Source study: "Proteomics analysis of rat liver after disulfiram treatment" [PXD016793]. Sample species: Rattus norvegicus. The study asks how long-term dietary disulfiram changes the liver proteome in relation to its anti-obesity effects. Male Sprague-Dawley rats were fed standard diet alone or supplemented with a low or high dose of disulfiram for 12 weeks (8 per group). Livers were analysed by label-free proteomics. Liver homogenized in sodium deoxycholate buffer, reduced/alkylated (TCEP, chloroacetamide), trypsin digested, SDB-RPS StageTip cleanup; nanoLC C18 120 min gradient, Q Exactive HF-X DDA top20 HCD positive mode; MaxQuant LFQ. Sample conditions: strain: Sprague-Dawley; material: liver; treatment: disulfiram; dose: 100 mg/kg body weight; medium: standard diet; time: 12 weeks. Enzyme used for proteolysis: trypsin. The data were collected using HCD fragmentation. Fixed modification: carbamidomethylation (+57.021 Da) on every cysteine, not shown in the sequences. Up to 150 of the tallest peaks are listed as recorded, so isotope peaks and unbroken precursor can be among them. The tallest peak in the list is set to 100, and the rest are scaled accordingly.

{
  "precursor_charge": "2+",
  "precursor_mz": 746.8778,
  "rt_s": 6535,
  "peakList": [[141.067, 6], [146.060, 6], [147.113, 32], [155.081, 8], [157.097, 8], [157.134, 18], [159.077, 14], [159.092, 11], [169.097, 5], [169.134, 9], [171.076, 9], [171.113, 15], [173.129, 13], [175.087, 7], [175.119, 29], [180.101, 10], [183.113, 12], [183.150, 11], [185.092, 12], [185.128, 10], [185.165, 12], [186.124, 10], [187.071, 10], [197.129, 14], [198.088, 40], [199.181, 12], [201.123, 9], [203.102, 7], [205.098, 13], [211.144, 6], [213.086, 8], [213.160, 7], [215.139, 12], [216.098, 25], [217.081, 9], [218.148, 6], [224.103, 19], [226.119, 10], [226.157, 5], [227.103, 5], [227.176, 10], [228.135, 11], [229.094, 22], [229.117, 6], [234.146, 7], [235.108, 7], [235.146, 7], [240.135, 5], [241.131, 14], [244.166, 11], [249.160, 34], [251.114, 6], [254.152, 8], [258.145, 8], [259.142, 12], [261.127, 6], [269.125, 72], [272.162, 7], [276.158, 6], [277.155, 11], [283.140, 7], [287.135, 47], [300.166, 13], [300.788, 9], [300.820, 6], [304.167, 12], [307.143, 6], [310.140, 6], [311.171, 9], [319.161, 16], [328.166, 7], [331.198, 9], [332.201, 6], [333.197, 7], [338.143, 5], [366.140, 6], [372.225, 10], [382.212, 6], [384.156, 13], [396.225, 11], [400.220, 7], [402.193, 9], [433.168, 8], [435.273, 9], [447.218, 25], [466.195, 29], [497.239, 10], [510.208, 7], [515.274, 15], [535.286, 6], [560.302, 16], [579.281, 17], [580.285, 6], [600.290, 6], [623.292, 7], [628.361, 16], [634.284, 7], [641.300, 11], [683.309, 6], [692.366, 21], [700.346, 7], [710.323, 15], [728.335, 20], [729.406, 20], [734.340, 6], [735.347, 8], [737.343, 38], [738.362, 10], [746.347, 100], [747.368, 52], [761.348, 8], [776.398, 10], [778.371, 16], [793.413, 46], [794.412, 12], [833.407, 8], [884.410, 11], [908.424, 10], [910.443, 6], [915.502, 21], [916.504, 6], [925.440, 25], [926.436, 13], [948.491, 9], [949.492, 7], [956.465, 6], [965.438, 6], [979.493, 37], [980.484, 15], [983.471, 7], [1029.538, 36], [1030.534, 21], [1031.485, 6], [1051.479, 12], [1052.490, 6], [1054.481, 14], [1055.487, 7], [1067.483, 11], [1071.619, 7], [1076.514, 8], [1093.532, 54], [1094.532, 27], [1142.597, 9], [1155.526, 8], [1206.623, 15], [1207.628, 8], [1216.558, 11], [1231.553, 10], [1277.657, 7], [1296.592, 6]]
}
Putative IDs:
#1 GASAINWTLIM(ox)GDK [0.99]
Chemical formula: C65H105N17O21S
Explained intensity: 33%
Backbone bonds with an ion: 10 of 13
Residues the ladder does not order: G1-S3, G12-D13
Fragment annotation: y1 147.113; y3 319.161; y4 466.195; y5 579.281; y6 692.366; y7 793.413; y8 979.493; y9 1093.532; y10 1206.623; y11 1277.657; b3 216.098; b4 287.135; b5 400.220; b7 700.346; y9-64 1029.538; y9-17 1076.514; b3-18 198.088; b4-18 269.125; b5-18 382.212; b6-17 497.239; b7-17 683.309; a4 259.142; a5 372.225; precursor-17^2 738.362; int SAI-18 254.152; int SAI 272.162; imm. W 159.092; y5 M+1 580.285; y7 M+1 794.412; y9-64 M+1 1030.534; y9 M+1 1094.532; y10 M+1 1207.628
Likely interfering peptide: IYANFFPYGDASK, charge 2, m/z 746.86; its peaks: y2 234.146; b2 277.155; y7 737.343; y8 884.410; y9 1031.485; y11 1216.558